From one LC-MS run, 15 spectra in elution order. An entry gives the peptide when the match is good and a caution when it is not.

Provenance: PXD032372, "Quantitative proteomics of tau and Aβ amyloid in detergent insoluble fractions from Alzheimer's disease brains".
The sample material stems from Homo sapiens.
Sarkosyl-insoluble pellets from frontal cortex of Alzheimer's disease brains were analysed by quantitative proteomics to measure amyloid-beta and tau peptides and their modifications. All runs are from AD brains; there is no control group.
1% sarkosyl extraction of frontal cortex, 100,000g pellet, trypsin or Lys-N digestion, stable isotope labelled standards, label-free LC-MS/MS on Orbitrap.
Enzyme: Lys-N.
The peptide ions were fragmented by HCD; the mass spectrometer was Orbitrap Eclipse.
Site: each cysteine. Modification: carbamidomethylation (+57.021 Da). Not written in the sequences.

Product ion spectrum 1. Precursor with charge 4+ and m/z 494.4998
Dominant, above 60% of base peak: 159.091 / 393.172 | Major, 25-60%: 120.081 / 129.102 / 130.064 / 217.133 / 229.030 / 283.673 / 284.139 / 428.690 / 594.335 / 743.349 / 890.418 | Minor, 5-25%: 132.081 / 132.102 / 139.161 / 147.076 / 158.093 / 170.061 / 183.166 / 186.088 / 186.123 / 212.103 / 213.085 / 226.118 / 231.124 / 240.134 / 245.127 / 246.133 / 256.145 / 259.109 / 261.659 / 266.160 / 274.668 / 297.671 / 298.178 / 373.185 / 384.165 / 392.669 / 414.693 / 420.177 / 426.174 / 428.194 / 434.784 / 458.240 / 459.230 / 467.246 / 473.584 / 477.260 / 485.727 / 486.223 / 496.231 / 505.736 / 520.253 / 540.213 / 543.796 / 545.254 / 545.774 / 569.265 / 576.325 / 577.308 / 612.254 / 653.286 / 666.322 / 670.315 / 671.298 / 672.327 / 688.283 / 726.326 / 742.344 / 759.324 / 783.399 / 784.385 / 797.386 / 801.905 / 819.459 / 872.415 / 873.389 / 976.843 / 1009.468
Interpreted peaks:
mz,ion
373.185,y3 +PWA
266.160,b2 +KH
594.335,b5 +QTV
297.671,b5^2
819.459,b7 +PQ
467.246,b8^2 +N
801.905,b15^2
477.260,b4-18
576.325,b5-18
577.308,b5-17
458.240,b8-18^2
159.091,Imm-W
Likeliest peptide: KHQTVPQNTGGKNPDPWA (0.90)
Calculated mass: 1973.9708 Da
Precursor mass error: -0.3 ppm
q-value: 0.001
Protein match: Serotransferrin (TF, P02787)
Position in protein: 553-570

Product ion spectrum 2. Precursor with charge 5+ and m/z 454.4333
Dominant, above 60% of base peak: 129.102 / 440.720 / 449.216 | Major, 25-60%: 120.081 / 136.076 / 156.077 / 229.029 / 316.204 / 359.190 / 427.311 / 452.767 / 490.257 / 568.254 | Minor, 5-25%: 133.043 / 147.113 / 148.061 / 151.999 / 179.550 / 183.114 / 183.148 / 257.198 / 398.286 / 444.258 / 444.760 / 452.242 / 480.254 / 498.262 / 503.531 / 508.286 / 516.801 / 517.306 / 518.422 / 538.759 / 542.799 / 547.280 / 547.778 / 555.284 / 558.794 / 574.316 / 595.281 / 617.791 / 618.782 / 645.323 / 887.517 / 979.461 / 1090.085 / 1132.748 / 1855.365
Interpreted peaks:
mz,ion
359.190,y6^2
440.720,y7^2 +Y
490.257,y8^2 +V
547.280,y9^2 +N
887.517,b7
444.258,b7^2
508.286,b8^2 +Q
645.323,b10^2 +CN
538.759,y9-17^2
618.782,y10-17^2
120.081,Imm-F
133.043,Imm-C(cam)
136.076,Imm-Y
444.760,b7^2 iso1
547.778,y9^2 iso1
Likeliest peptide: KRNFILDQCNVYNSGQRR (0.90)
Calculated mass: 2267.1342 Da
Precursor mass error: -1.8 ppm
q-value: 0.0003
Protein match: Heterogeneous nuclear ribonucleoprotein U-like protein 2 (HNRNPUL2, Q1KMD3)
Position in protein: 530-547

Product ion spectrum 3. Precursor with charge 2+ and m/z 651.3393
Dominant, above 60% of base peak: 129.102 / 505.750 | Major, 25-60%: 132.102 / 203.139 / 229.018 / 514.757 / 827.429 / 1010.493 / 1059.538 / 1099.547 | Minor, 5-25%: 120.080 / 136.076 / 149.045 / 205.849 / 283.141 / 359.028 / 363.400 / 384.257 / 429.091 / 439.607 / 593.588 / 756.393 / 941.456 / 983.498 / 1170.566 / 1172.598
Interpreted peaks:
mz,ion
132.102,y1 +L
203.139,y2 +A
384.257,b4
756.393,b7 +DEQ
827.429,b8 +A
941.456,b9 +N
514.757,b10^2 +S
1099.547,b11 +A
1170.566,b12 +A
1010.493,b10-18
505.750,b10-18^2
Likeliest peptide: KGVVDEQANSAAL (0.99)
Calculated mass: 1300.6623 Da
Precursor mass error: +1.3 ppm
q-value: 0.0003
Protein match: Protein phosphatase 1 regulatory subunit 21 (PPP1R21, Q6ZMI0)
Position in protein: 29-41

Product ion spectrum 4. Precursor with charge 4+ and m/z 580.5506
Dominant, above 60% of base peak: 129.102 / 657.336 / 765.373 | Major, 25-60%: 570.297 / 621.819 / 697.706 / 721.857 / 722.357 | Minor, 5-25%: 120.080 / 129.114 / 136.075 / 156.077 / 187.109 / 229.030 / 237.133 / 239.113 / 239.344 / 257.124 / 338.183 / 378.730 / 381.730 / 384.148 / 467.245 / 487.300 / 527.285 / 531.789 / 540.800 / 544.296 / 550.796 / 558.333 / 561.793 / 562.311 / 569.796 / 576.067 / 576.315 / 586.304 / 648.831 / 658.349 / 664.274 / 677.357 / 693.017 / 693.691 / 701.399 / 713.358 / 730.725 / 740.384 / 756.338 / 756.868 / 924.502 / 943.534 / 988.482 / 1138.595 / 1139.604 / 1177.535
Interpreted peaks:
mz,ion
487.300,y4
558.333,y5 +A
586.304,y10^2
621.819,y11^2 +A
657.336,y12^2 +A
721.857,y13^2 +E
765.373,y14^2 +S
988.482,y18^2
677.357,b6
648.831,y12-17^2
756.868,y14-17^2
257.124,int(AAN)
120.080,Imm-F
129.114,Imm-R
722.357,y13^2 iso1
Likeliest peptide: KSKFADLSEAANRNNDALRQA (0.90)
Calculated mass: 2318.1727 Da
Precursor mass error: +0.2 ppm
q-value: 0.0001
Protein match: Vimentin (VIM, P08670)
Position in protein: 292-312

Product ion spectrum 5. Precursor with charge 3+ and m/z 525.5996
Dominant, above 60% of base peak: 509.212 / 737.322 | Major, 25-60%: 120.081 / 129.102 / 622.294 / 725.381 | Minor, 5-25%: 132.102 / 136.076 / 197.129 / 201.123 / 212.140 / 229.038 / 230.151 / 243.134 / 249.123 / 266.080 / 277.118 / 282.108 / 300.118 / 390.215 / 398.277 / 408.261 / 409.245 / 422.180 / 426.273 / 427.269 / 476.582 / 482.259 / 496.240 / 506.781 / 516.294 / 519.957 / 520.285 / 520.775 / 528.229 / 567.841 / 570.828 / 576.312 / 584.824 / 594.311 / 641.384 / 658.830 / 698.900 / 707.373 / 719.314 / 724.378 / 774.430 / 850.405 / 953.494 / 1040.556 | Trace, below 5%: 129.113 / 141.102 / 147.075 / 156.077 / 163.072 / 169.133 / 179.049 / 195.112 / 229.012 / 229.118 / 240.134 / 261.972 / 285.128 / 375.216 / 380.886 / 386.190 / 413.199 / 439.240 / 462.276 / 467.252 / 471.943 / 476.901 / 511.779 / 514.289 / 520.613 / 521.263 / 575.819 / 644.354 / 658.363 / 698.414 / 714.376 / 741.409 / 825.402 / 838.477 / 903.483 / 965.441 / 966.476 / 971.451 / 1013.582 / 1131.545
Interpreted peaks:
mz,ion
179.049,y1 +C
266.080,y2 +S
422.180,y3 +R
509.212,y4 +S
622.294,y5 +I
737.322,y6 +D
850.405,y7 +I
965.441,y8 +D
230.151,b2 +KT
426.273,b4 +PV
725.381,b7 +PSD
838.477,b8 +I
953.494,b9 +D
719.314,y6-18
212.140,b2-18
408.261,b4-18
409.245,b4-17
707.373,b7-18
398.277,a4
169.133,int(PV-28)
197.129,int(PV)
201.123,int(IS)
229.118,int(DI)
282.108,int(PSD-18)
300.118,int(PSD)
496.240,int(PVPSD)
528.229,int(PSDID)
129.113,Imm-R
Likeliest peptide: KTPVPSDIDISRSC (0.99)
Calculated mass: 1573.7770 Da
Precursor mass error: -0.0 ppm
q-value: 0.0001
Protein match: C-1-tetrahydrofolate synthase, cytoplasmic (MTHFD1, P11586)
Position in protein: 313-326

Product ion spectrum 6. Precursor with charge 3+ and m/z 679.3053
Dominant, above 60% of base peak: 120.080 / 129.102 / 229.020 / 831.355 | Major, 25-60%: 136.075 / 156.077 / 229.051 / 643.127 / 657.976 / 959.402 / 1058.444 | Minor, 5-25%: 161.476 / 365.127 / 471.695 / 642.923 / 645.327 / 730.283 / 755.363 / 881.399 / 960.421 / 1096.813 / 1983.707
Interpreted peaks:
mz,ion
156.077,y1 +H
730.283,y5
959.402,y7 +QT
831.355,b7
471.695,y7-17^2
960.421,b8-18
657.976,precursor-64^3
120.080,Imm-F
136.075,Imm-Y
Likeliest peptide: KM[Oxidation]SSYAFFVQTCREEH (0.90)
Calculated mass: 2034.8928 Da
Precursor mass error: +0.6 ppm
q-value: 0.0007

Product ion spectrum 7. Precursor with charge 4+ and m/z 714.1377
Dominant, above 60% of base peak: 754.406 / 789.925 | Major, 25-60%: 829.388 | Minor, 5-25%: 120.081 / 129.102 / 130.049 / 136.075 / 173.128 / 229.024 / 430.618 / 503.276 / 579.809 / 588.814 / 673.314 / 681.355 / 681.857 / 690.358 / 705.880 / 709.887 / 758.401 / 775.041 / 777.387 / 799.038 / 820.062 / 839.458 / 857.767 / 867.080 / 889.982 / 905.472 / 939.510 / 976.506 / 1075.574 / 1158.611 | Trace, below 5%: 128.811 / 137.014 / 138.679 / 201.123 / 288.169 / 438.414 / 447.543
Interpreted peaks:
mz,ion
705.880,y14^2
754.406,y15^2 +P
503.276,y15^3
789.925,y16^2 +A
839.458,y17^2 +V
889.982,y18^2 +T
939.510,y19^2 +V
758.401,b8
905.472,b9 +F
976.506,b10 +A
1075.574,b11 +V
588.814,b12^2 +T
129.102,y1-18
1158.611,b12-18
579.809,b12-18^2
173.128,int(SL-28)
201.123,int(SL)
120.081,Imm-F
Likeliest peptide: KSSGPTSLFAVTVAPPGARQGQQQAGGKK (0.90)
Calculated mass: 2852.5257 Da
Precursor mass error: -1.4 ppm
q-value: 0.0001
Protein match: Heterogeneous nuclear ribonucleoprotein U (HNRNPU, Q00839)
Position in protein: 186-214

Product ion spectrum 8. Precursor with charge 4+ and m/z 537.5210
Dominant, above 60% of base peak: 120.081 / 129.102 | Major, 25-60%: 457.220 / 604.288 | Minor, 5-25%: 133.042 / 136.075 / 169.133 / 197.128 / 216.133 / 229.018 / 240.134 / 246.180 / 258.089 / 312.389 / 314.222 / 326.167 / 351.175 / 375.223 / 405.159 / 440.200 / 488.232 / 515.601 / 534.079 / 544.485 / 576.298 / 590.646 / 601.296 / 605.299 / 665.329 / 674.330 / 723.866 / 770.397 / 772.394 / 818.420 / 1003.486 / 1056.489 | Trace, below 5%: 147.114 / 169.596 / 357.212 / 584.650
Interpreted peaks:
mz,ion
246.180,y2 +KV
375.223,y3 +E
1003.486,y8
674.330,y11^2 +ESK
723.866,y12^2 +V
772.394,y13^2 +P
457.220,b4
604.288,b5 +F
351.175,b6^2 +P
357.212,y3-18
601.296,y10-17^2
665.329,y11-18^2
440.200,b4-17
169.133,int(PV-28)
197.128,int(PV)
216.133,int(SK)
258.089,int(PC)
326.167,int(PVE)
405.159,int(PCF)
120.081,Imm-F
133.042,Imm-C(cam)
Likeliest peptide: KAPCFPVESKEEEQIEKV (0.90)
Calculated mass: 2146.0616 Da
Precursor mass error: -3.1 ppm
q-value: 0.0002
Protein match: Microtubule-associated protein 2 (MAP2, P11137)
Position in protein: 755-772

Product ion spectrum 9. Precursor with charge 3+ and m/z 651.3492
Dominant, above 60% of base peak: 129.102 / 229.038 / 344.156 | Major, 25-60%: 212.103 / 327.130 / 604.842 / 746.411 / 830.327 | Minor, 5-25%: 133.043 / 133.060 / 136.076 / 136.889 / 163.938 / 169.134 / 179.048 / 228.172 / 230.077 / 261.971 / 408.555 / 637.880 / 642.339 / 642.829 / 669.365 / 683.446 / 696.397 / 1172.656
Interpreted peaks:
mz,ion
133.060,y1 +N
344.156,y3 +PN
683.446,b6
604.842,b11^2
669.365,b12^2 +E
230.077,y2-17
327.130,y3-17
746.411,b14-18^2
Likeliest peptide: KEKLIAPVAEEEATVPNN (0.90)
Calculated mass: 1951.0262 Da
Precursor mass error: -0.2 ppm
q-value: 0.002
Protein match: L-lactate dehydrogenase B chain (LDHB, P07195)
Position in protein: 5-22

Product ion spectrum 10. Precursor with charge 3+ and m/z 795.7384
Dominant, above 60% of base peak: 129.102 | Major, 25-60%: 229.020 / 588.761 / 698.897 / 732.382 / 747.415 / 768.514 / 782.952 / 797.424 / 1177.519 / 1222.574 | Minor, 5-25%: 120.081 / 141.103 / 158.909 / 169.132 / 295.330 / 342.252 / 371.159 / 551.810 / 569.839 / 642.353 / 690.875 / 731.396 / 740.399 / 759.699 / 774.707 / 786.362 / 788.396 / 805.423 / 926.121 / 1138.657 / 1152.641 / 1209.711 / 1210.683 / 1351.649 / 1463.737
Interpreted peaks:
mz,ion
588.761,y10^2
768.514,b7
1138.657,b11
569.839,b11^2
1209.711,b12 +A
120.081,Imm-F
Likeliest peptide: KRVIISAPSADAPMFVM[Oxidation]GVNHE (0.30) / KRVIISAPSADAPM[Oxidation]FVMGVNHE (0.25)
Positional isomers that this scan does not fully resolve.

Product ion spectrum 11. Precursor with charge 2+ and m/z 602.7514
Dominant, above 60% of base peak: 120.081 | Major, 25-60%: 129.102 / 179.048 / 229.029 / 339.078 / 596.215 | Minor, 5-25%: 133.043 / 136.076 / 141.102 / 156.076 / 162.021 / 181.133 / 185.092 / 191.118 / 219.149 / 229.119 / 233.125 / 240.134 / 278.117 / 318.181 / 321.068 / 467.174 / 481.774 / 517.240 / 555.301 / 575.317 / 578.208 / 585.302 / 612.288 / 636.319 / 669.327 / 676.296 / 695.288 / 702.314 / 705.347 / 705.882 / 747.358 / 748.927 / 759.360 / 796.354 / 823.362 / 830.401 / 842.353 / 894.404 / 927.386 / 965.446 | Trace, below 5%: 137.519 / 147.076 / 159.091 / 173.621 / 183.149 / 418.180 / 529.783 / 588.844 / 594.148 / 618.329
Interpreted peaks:
mz,ion
179.048,y1 +C
278.117,y2 +V
636.319,b5
796.354,b6 +C
927.386,b7 +M
120.081,Imm-F
133.043,Imm-C(cam)
Likeliest peptide: KSCFLCMVC (0.99)
Calculated mass: 1203.4909 Da
Precursor mass error: -2.2 ppm
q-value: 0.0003
Protein match: Cysteine and glycine-rich protein 1 (CSRP1, P21291)
Position in protein: 32-40
Another precursor seems to contribute: KAVM[Oxidation]DDFAAFVEKCC (3+, m/z 602.93): y2 339.078, y3 467.174, y4 596.215, b6 676.296, y5 695.288, b7 823.362, y6 842.353, b8 894.404, b9 965.446

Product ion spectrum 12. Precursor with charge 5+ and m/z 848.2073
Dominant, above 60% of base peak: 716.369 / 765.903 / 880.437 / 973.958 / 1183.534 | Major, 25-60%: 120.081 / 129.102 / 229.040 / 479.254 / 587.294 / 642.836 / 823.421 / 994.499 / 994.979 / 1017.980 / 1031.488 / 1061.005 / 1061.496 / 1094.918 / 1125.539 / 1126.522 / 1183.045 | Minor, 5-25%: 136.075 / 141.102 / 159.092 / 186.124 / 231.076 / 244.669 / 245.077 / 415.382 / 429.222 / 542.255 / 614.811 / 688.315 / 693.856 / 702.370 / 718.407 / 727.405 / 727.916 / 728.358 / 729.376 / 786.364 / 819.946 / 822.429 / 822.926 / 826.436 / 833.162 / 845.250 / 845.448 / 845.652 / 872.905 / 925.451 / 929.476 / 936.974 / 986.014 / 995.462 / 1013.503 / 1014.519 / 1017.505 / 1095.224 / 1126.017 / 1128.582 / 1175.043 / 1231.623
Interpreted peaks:
mz,ion
973.958,y16^2
1061.005,y18^2 +SS
642.836,b12^2
716.369,b13^2 +F
765.903,b14^2 +V
822.926,b15^2 +N
880.437,b16^2 +D
587.294,b16^3
936.974,b17^2 +I
994.499,b18^2 +D
120.081,Imm-F
159.092,Imm-W
823.421,b15^2 iso1
Likeliest peptide: KTKANNRAAEEAFVNDIDESSPGTEWERVARLCDFNP (0.90)
Calculated mass: 4235.9930 Da
Precursor mass error: +1.7 ppm
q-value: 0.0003

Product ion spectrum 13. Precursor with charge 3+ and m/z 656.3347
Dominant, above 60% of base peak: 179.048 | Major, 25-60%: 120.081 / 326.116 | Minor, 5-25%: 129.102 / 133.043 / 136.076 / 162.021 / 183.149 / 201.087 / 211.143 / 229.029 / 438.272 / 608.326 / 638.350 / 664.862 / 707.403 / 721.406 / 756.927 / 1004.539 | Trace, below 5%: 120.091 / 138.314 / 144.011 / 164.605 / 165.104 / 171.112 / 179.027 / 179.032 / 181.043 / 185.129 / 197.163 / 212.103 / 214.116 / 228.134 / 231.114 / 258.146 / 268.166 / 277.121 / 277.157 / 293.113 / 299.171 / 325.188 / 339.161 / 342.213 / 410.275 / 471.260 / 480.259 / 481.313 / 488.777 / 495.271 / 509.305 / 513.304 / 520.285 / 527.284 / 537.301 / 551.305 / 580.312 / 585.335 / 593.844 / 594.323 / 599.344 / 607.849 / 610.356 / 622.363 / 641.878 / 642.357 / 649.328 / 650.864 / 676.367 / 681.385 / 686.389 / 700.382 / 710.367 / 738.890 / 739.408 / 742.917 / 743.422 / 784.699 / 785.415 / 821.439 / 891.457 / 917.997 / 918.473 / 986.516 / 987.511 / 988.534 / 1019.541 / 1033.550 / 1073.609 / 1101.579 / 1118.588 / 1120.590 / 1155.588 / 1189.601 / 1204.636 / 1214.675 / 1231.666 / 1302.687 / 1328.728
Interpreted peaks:
mz,ion
179.048,y1 +C
326.116,y2 +F
471.260,b4
599.344,b5 +K
891.457,b7 +EY
1004.539,b8 +L
1101.579,b9 +P
551.305,b9^2
1214.675,b10 +I
607.849,b10^2
1328.728,b12 +GG
664.862,b12^2
721.406,b13^2 +L
756.927,b14^2 +A
821.439,b15^2 +E
986.516,b8-18
987.511,b8-17
171.112,int(IG)
183.149,int(LP-28)
185.129,int(LA)
201.087,int(AE)
211.143,int(LP)
228.134,int(NL)
258.146,int(KE)
268.166,int(PIG)
277.157,int(YL)
293.113,int(EY)
299.171,int(GGLA)
325.188,int(PIGG)
438.272,int(PIGGL)
509.305,int(PIGGLA)
120.081,Imm-F
133.043,Imm-C(cam)
136.076,Imm-Y
Likeliest peptide: KNLDKEYLPIGGLAEFC (0.99)
Calculated mass: 1965.9870 Da
Precursor mass error: -2.4 ppm
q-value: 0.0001
Protein match: Aspartate aminotransferase, mitochondrial (GOT2, P00505)
Position in protein: 90-106

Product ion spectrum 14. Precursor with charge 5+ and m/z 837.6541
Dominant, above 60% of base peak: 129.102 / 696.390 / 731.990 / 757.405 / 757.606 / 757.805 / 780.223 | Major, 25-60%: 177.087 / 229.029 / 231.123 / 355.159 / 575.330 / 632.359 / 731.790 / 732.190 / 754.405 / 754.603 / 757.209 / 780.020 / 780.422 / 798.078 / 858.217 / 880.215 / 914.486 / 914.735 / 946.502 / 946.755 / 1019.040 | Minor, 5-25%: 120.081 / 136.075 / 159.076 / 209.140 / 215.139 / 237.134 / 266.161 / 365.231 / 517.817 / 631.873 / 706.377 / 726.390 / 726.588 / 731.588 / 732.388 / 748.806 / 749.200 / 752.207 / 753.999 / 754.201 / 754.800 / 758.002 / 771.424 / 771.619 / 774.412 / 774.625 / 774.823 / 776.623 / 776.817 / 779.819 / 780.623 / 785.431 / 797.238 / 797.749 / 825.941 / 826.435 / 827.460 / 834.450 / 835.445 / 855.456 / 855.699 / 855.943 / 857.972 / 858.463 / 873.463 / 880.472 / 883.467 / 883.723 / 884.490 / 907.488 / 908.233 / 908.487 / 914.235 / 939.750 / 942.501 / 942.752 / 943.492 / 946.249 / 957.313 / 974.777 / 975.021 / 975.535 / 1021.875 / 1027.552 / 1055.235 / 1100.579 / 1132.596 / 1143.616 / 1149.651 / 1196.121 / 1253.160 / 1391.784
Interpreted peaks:
mz,ion
177.087,y2 +TG
757.405,y7
266.161,b2 +KH
365.231,b3 +V
517.817,b9^2
1149.651,b10 +D
575.330,b10^2
631.873,b11^2 +L
1391.784,b12 +E
696.390,b12^2
159.076,y2-18
120.081,Imm-F
136.075,Imm-Y
Likeliest peptide: KHVPRAVFVDLEPTVIDEIRNGPYRQLFHPEQLITG (0.60)

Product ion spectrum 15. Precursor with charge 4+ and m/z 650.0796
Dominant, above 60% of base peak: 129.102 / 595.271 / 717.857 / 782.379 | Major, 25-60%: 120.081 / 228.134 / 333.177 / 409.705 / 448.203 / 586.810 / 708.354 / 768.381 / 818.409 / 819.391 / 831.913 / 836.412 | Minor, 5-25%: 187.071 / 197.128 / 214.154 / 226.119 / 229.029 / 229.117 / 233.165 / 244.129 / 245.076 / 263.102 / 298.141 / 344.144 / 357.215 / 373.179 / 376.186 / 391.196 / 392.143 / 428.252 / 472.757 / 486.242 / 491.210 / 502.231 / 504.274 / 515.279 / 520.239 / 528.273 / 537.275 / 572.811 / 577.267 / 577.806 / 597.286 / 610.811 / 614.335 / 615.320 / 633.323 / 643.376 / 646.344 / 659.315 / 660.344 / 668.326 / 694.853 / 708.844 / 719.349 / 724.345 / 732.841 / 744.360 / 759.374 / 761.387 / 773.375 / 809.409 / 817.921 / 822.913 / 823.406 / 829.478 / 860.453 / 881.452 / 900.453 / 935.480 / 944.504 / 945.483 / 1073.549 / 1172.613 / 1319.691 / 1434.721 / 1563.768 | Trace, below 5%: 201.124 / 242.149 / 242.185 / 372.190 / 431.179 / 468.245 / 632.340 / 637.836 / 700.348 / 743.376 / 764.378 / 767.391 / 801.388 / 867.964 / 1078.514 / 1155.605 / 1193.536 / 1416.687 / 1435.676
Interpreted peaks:
mz,ion
333.177,y3 +KEG
448.203,y4 +D
595.271,y5 +F
298.141,y5^2
708.354,y6 +I
836.412,y7 +Q
935.480,y8 +V
468.245,y8^2
242.185,b2 +KI
357.215,b3 +D
428.252,b4 +A
515.279,b5 +S
643.376,b6 +K
829.478,b8 +SV
944.504,b9 +D
472.757,b9^2
1073.549,b10 +E
537.275,b10^2
1172.613,b11 +V
586.810,b11^2
1319.691,b12 +F
660.344,b12^2
1434.721,b13 +D
717.857,b13^2
1563.768,b14 +E
782.379,b14^2
831.913,b15^2 +V
881.452,b16^2 +V
945.483,b17^2 +Q
187.071,y2-18
431.179,y4-17
577.267,y5-18
818.409,y7-18
819.391,y7-17
409.705,y7-18^2
528.273,b10-18^2
577.806,b11-18^2
1416.687,b13-18
708.844,b13-18^2
773.375,b14-18^2
822.913,b15-18^2
823.406,b15-17^2
201.124,int(ID-28)
214.154,int(QI-28)
228.134,int(VQ)
229.117,int(ID)
242.149,int(QI)
244.129,int(DK)
245.076,int(DE)
263.102,int(FD)
344.144,int(VDE)
376.186,int(EVF)
391.196,int(FDK)
392.143,int(FDE)
491.210,int(DEVF)
520.239,int(FDKE)
120.081,Imm-F
Likeliest peptide: KIDASKSVDEVFDEVVQIFDKEG (0.99)
Calculated mass: 2596.2908 Da
Precursor mass error: -0.6 ppm
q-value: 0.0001
Protein match: UMP-CMP kinase (CMPK1, P30085)
Position in protein: 174-196